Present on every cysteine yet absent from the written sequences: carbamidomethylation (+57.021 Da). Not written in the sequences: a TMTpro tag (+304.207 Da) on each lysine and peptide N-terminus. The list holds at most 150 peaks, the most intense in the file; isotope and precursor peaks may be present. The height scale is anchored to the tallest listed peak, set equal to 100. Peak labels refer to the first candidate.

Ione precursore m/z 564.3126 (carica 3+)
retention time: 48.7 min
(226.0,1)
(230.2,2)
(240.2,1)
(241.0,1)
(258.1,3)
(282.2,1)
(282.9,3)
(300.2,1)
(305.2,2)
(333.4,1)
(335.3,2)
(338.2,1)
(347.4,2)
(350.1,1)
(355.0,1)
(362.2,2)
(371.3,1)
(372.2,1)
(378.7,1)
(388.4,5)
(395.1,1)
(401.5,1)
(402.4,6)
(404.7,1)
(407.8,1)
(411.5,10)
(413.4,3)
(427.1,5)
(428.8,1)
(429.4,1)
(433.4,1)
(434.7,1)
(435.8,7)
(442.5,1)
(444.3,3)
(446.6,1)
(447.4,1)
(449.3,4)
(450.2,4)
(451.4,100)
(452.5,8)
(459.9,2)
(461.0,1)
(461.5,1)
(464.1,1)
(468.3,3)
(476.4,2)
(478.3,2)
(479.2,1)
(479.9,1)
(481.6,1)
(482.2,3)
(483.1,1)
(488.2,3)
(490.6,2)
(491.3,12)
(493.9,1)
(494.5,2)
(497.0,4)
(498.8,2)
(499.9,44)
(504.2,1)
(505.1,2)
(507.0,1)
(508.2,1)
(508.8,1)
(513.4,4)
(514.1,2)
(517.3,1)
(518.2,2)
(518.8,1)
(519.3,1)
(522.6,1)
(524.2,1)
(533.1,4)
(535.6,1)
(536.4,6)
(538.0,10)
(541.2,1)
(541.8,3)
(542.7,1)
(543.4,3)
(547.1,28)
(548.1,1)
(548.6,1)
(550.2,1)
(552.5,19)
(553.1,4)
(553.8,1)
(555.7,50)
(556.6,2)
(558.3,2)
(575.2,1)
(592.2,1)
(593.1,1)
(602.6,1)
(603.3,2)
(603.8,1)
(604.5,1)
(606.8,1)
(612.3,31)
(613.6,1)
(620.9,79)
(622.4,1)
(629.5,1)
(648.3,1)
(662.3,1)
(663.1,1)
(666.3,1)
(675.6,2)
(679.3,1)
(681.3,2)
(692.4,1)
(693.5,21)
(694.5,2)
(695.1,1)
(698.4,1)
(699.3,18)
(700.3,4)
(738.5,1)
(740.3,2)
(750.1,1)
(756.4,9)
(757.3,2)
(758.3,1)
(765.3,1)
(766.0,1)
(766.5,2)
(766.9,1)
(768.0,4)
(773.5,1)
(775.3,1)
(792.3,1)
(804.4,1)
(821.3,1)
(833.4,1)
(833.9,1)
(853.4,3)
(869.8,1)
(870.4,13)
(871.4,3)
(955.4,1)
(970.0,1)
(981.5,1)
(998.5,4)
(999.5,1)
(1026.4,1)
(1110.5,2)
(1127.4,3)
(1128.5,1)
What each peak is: y1+ 451.4; y2++ 282.9; y3+ 693.5; y4++ 411.5; y5++ 468.3; y6++ 497.0; b1+ 362.2; b2+ 449.3; b3+ 536.4; b4+ 699.3; b5+ 756.4; b6+ 870.4; b6++ 435.8; b7+ 998.5; b7++ 499.9; b8+ 1127.4; b9++ 620.9; b8-H2O++ 555.7; b9-H2O++ 612.3; y1+ isotope 452.5; y3+ isotope 694.5; b4+ isotope 700.3; b5+ isotope 757.3; b6+ isotope 871.4; b7+ isotope 999.5; b8+ isotope 1128.5
Possible identities: {"GSSYGNQELK": "99%"}
PTMs: only the fixed ones; Chemical formula: C61[13C]14H121N15[15N]4O24; Share of listed intensity explained: 64%; Bonds covered: 9 of 9; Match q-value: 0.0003; Source protein: 1-acyl-sn-glycerol-3-phosphate acyltransferase gamma (Agpat3, Q9D517); Protein positions: 364-373; Protein's organism: Mus musculus; Neutral mass: 1689.916 Da; Residues whose order the peaks leave open: none

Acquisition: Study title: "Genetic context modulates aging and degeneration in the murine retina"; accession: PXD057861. The analysed material came from Mus musculus. Sample details: material: retina; mixed conditions: nine mouse strains at 4, 12 and 18 months, both sexes, plus pooled carrier channel. Protease: trypsin. Fragmentation: CID; instrument: Orbitrap Eclipse. Fragment m/z values are accurate only to about 0.5.